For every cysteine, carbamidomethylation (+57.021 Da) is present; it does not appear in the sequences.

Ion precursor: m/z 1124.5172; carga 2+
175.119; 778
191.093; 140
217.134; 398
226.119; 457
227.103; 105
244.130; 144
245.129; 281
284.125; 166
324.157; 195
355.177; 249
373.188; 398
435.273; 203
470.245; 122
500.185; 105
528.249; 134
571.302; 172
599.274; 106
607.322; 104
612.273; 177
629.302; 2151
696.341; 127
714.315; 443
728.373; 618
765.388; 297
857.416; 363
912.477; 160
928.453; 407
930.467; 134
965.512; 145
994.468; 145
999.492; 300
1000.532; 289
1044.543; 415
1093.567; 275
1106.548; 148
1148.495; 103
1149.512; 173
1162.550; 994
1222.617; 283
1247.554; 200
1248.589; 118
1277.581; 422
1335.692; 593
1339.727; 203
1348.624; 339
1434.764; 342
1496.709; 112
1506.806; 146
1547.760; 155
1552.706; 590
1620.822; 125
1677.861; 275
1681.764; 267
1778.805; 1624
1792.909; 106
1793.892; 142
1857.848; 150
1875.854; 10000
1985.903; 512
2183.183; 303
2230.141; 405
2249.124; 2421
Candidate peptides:
#1 FPQPPEGFADYAAEVPGQGDR	secure
Modified residues: none
Molecular formula: C101H142N26O33
Monoisotopic mass: 2247.0233 Da
Precursor mass error: -1.5 ppm
Explained intensity: 70%
Species: Streptomyces rimosus
Measured neutral mass: 2247.020 Da
Order taken from the database: F1-P2, G7-F8, P16-D20
Peak labels:
175.119; 778 [y1]
191.093; 140 [none]
217.134; 398 [a2]
226.119; 457 [PQ internal]
227.103; 105 [PE internal]
244.130; 144 [none]
245.129; 281 [b2]
284.125; 166 [PEG internal]
324.157; 195 [PPE internal]
355.177; 249 [b3-H2O]
373.188; 398 [b3]
435.273; 203 [none]
470.245; 122 [b4]
500.185; 105 [none]
528.249; 134 [PPEGF internal]
571.302; 172 [none]
599.274; 106 [none]
607.322; 104 [none]
612.273; 177 [y6-NH3]
629.302; 2151 [y6]
696.341; 127 [b6]
714.315; 443 [none]
728.373; 618 [y7]
765.388; 297 [none]
857.416; 363 [y8]
912.477; 160 [none]
928.453; 407 [y9]
930.467; 134 [none]
965.512; 145 [none]
994.468; 145 [none]
999.492; 300 [y10]
1000.532; 289 [none]
1044.543; 415 [none]
1093.567; 275 [none]
1106.548; 148 [none]
1148.495; 103 [none]
1149.512; 173 [none]
1162.550; 994 [y11]
1222.617; 283 [none]
1247.554; 200 [none]
1248.589; 118 [none]
1277.581; 422 [y12]
1335.692; 593 [none]
1339.727; 203 [none]
1348.624; 339 [y13]
1434.764; 342 [none]
1496.709; 112 [none]
1506.806; 146 [none]
1547.760; 155 [none]
1552.706; 590 [y15]
1620.822; 125 [none]
1677.861; 275 [none]
1681.764; 267 [y16]
1778.805; 1624 [y17]
1792.909; 106 [none]
1793.892; 142 [none]
1857.848; 150 [y18-H2O]
1875.854; 10000 [y18]
1985.903; 512 [y19-H2O]
2183.183; 303 [none]
2230.141; 405 [none]
2249.124; 2421 [none]

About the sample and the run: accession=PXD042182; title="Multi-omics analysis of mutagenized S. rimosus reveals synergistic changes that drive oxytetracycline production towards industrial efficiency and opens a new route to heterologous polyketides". Taxonomy: Streptomyces rimosus subsp. rimosus. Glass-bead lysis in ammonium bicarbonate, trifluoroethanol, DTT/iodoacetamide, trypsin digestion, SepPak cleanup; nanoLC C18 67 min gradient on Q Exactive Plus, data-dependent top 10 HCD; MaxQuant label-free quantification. Sample conditions: material: cells. Digestion of the proteins employed trypsin. The peak lists were processed by MaxQuant, which moves fragments of known charge to their 1+ m/z.